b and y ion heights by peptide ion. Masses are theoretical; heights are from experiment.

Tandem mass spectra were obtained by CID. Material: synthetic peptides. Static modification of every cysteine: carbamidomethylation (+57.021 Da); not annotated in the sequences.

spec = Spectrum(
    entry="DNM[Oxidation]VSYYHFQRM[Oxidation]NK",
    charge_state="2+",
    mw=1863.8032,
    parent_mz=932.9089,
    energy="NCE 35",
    msms=[(261.156, 16, "y2"), (377.113, 106, "b3"), (408.191, 42, "y3"), (476.181, 57, "b4"), (513.703, 19, "b8++"), (563.213, 18, "b5"), (564.292, 124, "y4"), (570.274, 28, "y8++"), (587.237, 59, "b9++"), (651.266, 92, "b10++"), (692.351, 91, "y5"), (695.322, 77, "y10++"), (726.276, 16, "b6"), (729.317, 46, "b11++"), (802.835, 109, "b12++"), (818.374, 40, "y12++"), (839.419, 142, "y6"), (859.856, 544, "b13++"), (875.395, 999, "y13++"), (889.340, 283, "b7"), (976.478, 135, "y7"), (1026.399, 68, "b8"), (1139.542, 105, "y8"), (1173.467, 27, "b9"), (1301.526, 98, "b10"), (1302.605, 60, "y9"), (1389.637, 98, "y10"), (1457.627, 15, "b11"), (1488.705, 33, "y11"), (1604.662, 16, "b12"), (1718.705, 10, "b13")]
)

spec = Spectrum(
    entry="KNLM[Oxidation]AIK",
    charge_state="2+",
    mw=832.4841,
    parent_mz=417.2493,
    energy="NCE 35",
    msms=[(147.113, 172, "y1"), (243.145, 25, "b2"), (252.136, 8, "b4++"), (260.197, 34, "y2"), (287.655, 13, "b5++"), (296.180, 13, "y5++"), (331.234, 56, "y3"), (353.202, 21, "y6++"), (356.229, 32, "b3"), (478.269, 80, "y4"), (503.265, 81, "b4"), (574.302, 101, "b5"), (591.353, 200, "y5"), (687.386, 436, "b6"), (705.396, 999, "y6")]
)

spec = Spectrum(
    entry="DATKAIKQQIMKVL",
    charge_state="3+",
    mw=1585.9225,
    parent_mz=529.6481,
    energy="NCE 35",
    msms=[(180.136, 1, "y3++"), (187.071, 21, "b2"), (208.611, 4, "b4++"), (231.170, 62, "y2"), (244.129, 9, "b5++"), (288.119, 36, "b3"), (302.199, 7, "y5++"), (359.265, 47, "y3"), (366.228, 6, "y6++"), (416.214, 999, "b4"), (430.257, 35, "y7++"), (487.251, 53, "b5"), (490.306, 84, "y4"), (494.305, 95, "y8++"), (549.319, 21, "b10++"), (550.847, 48, "y9++"), (586.365, 147, "y10++"), (600.335, 136, "b6"), (603.390, 57, "y5"), (614.840, 50, "b11++"), (650.413, 133, "y11++"), (678.887, 175, "b12++"), (700.937, 61, "y12++"), (728.421, 440, "b13++"), (728.430, 440, "b7"), (731.448, 44, "y6"), (736.455, 14, "y13++"), (856.489, 40, "b8"), (859.507, 18, "y7"), (984.547, 4, "b9"), (987.602, 6, "y8"), (1097.631, 12, "b10"), (1100.686, 1, "y9"), (1171.723, 1, "y10"), (1228.672, 9, "b11"), (1356.767, 1, "b12")]
)

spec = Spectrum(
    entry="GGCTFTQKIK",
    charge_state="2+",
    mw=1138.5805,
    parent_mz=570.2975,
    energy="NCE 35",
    msms=[(260.197, 222, "y2"), (275.081, 264, "b3"), (309.203, 4, "y5++"), (376.129, 61, "b4"), (388.292, 212, "y3"), (433.261, 46, "y7++"), (440.703, 26, "b8++"), (497.245, 39, "b9++"), (513.276, 772, "y8++"), (516.350, 517, "y4"), (523.197, 104, "b5"), (541.787, 259, "y9++"), (617.398, 866, "y5"), (624.245, 57, "b6"), (752.303, 111, "b7"), (764.466, 880, "y6"), (865.514, 832, "y7"), (880.398, 235, "b8"), (993.482, 999, "b9"), (1025.545, 29, "y8")]
)

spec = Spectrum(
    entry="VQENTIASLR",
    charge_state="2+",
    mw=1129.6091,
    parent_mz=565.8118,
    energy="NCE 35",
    msms=[(175.119, 52, "y1"), (228.134, 300, "b2"), (280.182, 9, "y5++"), (288.203, 72, "y2"), (330.706, 15, "y6++"), (357.177, 108, "b3"), (375.235, 231, "y3"), (446.272, 431, "y4"), (452.248, 49, "y8++"), (471.220, 50, "b4"), (516.278, 131, "y9++"), (559.356, 186, "y5"), (572.267, 13, "b5"), (660.404, 129, "y6"), (685.352, 125, "b6"), (756.389, 79, "b7"), (774.447, 242, "y7"), (843.421, 55, "b8"), (903.489, 999, "y8"), (956.505, 57, "b9"), (1031.548, 5, "y9")]
)

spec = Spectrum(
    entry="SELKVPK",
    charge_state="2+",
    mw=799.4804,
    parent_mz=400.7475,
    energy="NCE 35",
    msms=[(147.113, 98, "y1"), (217.082, 510, "b2"), (244.166, 328, "y2"), (292.710, 163, "y5++"), (327.695, 18, "b6++"), (330.166, 83, "b3"), (343.234, 192, "y3"), (357.231, 58, "y6++"), (458.261, 82, "b4"), (471.329, 222, "y4"), (557.329, 255, "b5"), (584.413, 999, "y5"), (654.382, 125, "b6"), (713.456, 8, "y6")]
)

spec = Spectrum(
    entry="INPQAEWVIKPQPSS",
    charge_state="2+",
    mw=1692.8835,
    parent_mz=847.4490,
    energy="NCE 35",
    msms=[(290.135, 127, "y3"), (325.187, 1, "b3"), (418.193, 10, "y4"), (428.250, 2, "y8++"), (453.246, 12, "b4"), (515.246, 370, "y5"), (521.290, 3, "y9++"), (524.283, 34, "b5"), (590.330, 2, "b10++"), (621.330, 1, "y11++"), (643.341, 999, "y6"), (653.325, 99, "b6"), (685.359, 4, "y12++"), (702.885, 7, "b12++"), (751.412, 19, "b13++"), (756.425, 469, "y7"), (839.405, 48, "b7"), (855.493, 194, "y8"), (938.473, 444, "b8"), (1041.573, 227, "y9"), (1051.557, 801, "b9"), (1170.615, 116, "y10"), (1179.652, 311, "b10"), (1241.652, 86, "y11"), (1276.705, 6, "b11"), (1369.711, 8, "y12"), (1404.763, 197, "b12"), (1466.764, 55, "y13"), (1501.816, 1, "b13"), (1580.807, 1, "y14")]
)